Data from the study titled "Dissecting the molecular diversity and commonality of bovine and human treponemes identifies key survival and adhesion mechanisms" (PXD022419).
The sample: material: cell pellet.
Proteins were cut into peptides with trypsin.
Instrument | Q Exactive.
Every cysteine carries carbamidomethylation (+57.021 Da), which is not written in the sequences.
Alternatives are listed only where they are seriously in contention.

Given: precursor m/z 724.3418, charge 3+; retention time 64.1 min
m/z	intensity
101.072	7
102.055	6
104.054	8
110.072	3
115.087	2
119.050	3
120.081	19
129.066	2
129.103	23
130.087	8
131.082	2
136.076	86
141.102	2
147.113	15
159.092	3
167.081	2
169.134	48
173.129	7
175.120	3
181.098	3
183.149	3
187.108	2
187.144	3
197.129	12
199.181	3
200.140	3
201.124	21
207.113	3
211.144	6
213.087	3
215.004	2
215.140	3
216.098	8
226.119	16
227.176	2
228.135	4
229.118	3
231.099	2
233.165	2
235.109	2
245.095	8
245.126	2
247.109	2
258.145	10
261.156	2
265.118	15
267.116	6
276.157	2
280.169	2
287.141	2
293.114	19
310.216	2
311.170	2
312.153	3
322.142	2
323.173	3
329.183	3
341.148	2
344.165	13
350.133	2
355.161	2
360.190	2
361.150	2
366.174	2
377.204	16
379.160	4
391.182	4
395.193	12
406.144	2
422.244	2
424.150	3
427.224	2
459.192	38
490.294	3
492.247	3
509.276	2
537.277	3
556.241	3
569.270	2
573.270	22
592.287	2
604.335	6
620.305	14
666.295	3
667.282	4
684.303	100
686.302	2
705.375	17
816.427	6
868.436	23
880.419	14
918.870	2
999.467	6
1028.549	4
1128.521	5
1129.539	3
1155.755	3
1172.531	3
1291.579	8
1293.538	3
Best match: M[+15.9949]PVDPQPVYEMYTNLTEK
Assignment confidence: confident
Elemental formula: C96H147N21O32S2
Monoisotopic mass: 2169.9962 Da
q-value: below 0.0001
Protein: Outer membrane protein beta-barrel domain-containing protein (FUT82_05695, A0AAE6M798)
Measured neutral mass: 2170.004 Da
Order not fixed by the main ion series: M1-P2, P7-V8
Assigned peaks: 101.072: imm Q, 102.055: imm E, 104.054: imm M, 129.103: y1-H2O, 130.087: y1-NH3, 136.076: imm Y, 147.113: y1, 169.134: PV-CO internal, 181.098: b2-CH4SO, 187.144: LT-CO internal, 197.129: PV internal, 200.140: NL-CO internal, 213.087: DP internal, 215.140: LT internal, 216.098: TN internal, 226.119: PQ internal, 228.135: NL internal, 231.099: TE internal, 245.095: b2, 247.109: YT-H2O internal, 258.145: y2-H2O, 265.118: YT internal, 276.157: y2, 280.169: b3-CH4SO, 293.114: YE internal, 311.170: TNL-H2O internal, 312.153: PVD internal, 323.173: PQP internal, 329.183: TNL internal, 341.148: DPQ internal, 344.165: b3, 360.190: PVY internal, 361.150: YTN-H2O internal, 377.204: y3, 379.160: YTN internal, 395.193: b4-CH4SO, 459.192: b4, 490.294: y4, 492.247: b5-CH4SO, 556.241: b5, 604.335: y5, 620.305: b6-CH4SO, 666.295: b6-H2O, 667.282: b6-NH3, 684.303: b6, 705.375: y6, 816.427: b8-CH4SO, 868.436: y7, 880.419: b8, 999.467: y8, 1128.521: y9, 1172.531: b10, 1291.579: y10